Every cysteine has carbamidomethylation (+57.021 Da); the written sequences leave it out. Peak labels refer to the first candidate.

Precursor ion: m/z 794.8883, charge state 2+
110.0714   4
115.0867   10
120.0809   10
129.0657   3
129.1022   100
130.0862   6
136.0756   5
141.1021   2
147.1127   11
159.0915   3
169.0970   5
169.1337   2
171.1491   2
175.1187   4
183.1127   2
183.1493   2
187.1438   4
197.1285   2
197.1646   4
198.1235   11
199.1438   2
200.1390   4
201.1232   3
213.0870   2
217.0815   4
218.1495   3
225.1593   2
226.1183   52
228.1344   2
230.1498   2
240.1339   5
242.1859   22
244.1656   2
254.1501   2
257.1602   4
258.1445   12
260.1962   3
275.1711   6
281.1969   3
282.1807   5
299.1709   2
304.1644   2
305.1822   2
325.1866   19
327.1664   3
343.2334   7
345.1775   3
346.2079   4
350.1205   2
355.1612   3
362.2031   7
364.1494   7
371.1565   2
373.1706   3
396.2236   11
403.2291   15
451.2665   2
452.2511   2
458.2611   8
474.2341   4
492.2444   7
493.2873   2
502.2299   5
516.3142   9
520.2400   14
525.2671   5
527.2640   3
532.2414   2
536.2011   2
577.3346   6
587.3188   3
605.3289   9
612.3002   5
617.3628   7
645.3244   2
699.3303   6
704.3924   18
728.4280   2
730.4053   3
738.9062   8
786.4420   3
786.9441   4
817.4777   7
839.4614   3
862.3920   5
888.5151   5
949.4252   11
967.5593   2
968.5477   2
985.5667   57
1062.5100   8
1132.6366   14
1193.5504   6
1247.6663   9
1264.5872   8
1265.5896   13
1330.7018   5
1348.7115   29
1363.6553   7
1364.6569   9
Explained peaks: 129.1022 is y1-H2O; 130.0862 is y1-NH3; 136.0756 is imm(Y); 147.1127 is y1; 198.1235 is a2; 200.1390 is y2-H2O; 201.1232 is y2-NH3; 218.1495 is y2; 226.1183 is b2; 299.1709 is int(QVA); 305.1822 is y3; 325.1866 is b3; 345.1775 is y4-NH3; 362.2031 is y4; 396.2236 is b4; 525.2671 is y5; 527.2640 is b5; 612.3002 is y6; 699.3303 is y7; 862.3920 is y8; 949.4252 is y9; 1062.5100 is y10; 1193.5504 is y11; 1264.5872 is y12; 1265.5896 is y12 isotope; 1363.6553 is y13; 1364.6569 is y13 isotope
Possible peptides: {"PQVAMLSYSSYGSAK": "99%"}
Mods: none; Chemical formula: C70H109N17O23S; Theoretical neutral mass: 1587.7603 Da; Error: +1.1 ppm; Backbone bonds with an ion: 13 of 14; Protein match: Phosphate acetyltransferase (pta, O52593); Order not fixed by the main ion series: P1-Q2

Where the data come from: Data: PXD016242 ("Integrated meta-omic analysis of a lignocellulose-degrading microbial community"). Experimental condition: organism: SEM1b microbial consortium (Ruminiclostridium thermocellum, Coprothermobacter proteolyticus, Methanothermobacter thermautotrophicus and others); material: cells from culture; medium: spruce cellulose medium; time: 13 h. For digestion, trypsin was used. Instrument used: Q Exactive. Fragmentation used: HCD.